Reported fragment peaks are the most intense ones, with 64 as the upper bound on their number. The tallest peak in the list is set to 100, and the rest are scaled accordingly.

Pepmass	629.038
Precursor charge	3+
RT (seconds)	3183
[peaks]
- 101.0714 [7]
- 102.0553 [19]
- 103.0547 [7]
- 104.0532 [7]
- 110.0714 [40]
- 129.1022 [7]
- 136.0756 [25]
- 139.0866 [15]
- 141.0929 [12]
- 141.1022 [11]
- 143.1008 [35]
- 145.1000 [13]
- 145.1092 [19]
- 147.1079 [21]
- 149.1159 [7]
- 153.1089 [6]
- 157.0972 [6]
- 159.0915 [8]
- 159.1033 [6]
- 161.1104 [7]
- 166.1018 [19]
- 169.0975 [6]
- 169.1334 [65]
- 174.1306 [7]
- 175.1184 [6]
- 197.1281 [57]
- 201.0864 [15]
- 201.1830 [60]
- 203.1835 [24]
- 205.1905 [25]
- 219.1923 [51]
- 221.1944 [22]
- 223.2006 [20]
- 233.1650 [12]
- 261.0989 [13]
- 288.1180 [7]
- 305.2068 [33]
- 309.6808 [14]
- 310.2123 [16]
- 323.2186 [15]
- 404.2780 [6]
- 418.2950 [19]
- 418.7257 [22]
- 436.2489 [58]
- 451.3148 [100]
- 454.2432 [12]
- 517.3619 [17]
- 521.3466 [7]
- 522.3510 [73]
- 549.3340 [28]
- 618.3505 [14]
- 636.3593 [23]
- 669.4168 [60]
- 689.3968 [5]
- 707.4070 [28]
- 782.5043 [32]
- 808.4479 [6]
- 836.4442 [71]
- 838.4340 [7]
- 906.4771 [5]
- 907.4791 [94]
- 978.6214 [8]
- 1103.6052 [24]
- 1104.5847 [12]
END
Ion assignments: 102.06 imm. E; 104.05 imm. M; 141.10 int(AP-28); 169.10 int(AP); 169.13 int(PV-28); 197.13 int(PV); 201.09 int(AE); 288.12 int(SAE); 310.21 int(PVL); 436.25 b1; 451.31 y1; 522.35 y2; 549.33 b2; 618.35 b3-18; 636.36 b3; 669.42 y3; 689.40 b4-18; 707.41 b4; 782.50 y4; 808.45 a5; 836.44 b5; 907.48 b6; 978.62 y6; 1103.61 b8
Match: (itraq8)-MISAEAPVLFAK(itraq8) [secure]
Molecular formula: C73[13C]14H145N19[15N]2O22S; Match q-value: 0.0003; Measured neutral mass: 1884.092 Da

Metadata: The protease here was trypsin. Instrument for these spectra: Q Exactive.